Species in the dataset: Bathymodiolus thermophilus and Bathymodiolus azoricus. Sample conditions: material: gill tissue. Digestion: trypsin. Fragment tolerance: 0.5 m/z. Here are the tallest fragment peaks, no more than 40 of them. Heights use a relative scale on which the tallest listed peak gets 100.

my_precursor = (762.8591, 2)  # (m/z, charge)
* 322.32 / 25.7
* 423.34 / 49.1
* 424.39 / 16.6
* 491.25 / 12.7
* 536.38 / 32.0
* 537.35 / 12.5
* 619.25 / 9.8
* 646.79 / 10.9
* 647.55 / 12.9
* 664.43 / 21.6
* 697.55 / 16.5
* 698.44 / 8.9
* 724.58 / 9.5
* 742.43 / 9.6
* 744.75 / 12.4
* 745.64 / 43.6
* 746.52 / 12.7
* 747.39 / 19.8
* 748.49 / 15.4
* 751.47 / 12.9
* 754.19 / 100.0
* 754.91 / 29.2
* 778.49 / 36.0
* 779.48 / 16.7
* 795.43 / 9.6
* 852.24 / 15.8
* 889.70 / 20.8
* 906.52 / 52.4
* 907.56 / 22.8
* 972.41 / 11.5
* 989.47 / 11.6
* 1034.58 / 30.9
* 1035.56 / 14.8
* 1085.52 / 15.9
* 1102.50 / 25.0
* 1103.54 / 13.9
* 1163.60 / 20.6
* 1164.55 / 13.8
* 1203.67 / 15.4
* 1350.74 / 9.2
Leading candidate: MTEEQQNQLTFR
Confidence: high, 99%
Modified residues: none | Chemical formula: C63H101N19O23S | Theoretical neutral mass: 1523.7038 Da | Backbone bonds with an ion: 11 of 11 | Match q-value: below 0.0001 | Observed mass: 1523.704 Da | Stretches of unproven order: none
Marked peaks: y2 at 322.32 | y3 at 423.34 | y3 iso1 at 424.39 | b4 at 491.25 | y4 at 536.38 | y4 iso1 at 537.35 | b5 at 619.25 | y10++ at 646.79 | y5 at 664.43 | y11++ at 697.55 | b6 at 747.39 | precursor-H2O++ at 754.19 | y6 at 778.49 | y6 iso1 at 779.48 | y7 at 906.52 | y7 iso1 at 907.56 | b8-NH3 at 972.41 | b8 at 989.47 | y8 at 1034.58 | y8 iso1 at 1035.56 | b9-NH3 at 1085.52 | b9 at 1102.50 | b9 iso1 at 1103.54 | y9 at 1163.60 | y9 iso1 at 1164.55 | b10 at 1203.67 | b11 at 1350.74